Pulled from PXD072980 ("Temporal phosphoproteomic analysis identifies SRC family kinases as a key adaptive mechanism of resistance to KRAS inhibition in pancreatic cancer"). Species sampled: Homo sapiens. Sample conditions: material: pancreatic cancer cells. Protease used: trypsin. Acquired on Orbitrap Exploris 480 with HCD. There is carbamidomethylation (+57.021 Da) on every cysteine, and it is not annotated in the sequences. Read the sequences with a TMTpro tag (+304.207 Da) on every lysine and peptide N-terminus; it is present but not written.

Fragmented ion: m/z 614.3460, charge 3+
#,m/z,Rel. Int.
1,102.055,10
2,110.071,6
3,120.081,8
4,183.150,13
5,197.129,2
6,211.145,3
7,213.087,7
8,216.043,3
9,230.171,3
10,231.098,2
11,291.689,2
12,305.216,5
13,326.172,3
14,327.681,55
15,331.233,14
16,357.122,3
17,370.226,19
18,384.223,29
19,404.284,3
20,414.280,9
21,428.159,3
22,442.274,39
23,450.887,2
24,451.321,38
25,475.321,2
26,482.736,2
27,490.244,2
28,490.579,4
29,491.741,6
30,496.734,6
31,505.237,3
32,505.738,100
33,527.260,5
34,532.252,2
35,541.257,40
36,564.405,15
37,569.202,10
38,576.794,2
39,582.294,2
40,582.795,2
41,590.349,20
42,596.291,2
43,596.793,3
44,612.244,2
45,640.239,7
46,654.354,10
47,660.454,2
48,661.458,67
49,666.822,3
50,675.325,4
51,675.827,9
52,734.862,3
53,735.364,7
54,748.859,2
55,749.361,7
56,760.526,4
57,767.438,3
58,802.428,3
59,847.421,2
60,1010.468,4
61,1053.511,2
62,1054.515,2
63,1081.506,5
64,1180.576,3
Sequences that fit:
* HPDIY[+79.9663]AVPIK | 0.99
Mods: phosphorylation on Y5
Elemental formula: C71[13C]14H136N15[15N]4O23P
Mass error: +0.9 ppm
Intensity explained: 77%
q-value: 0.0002
Protein's organism: Homo sapiens
Order taken from the database: P2-D3
Identified fragments: 451.321 y1, 564.405 y2, 661.458 y3, 331.233 y3++, 760.526 y4, 442.274 b1, 654.354 b3, 327.681 b3++, 767.438 b4, 384.223 b4++, 1010.468 b5, 505.738 b5++, 1081.506 b6, 541.257 b6++, 1180.576 b7, 496.734 b5-H2O++, 532.252 b6-H2O++, 414.280 a1, 1053.511 a6, 183.150 internal PI-CO, 197.129 internal VP, 211.145 internal PI, 213.087 internal PD, 326.172 internal PDI, 357.122 internal IY[+79.9663], 428.159 internal IY[+79.9663]A, 569.202 internal PDIY[+79.9663], 640.239 internal PDIY[+79.9663]A, 110.071 Imm-H, 216.043 Imm-Y(ph), 305.216 tag ion, 1054.515 a6 M+1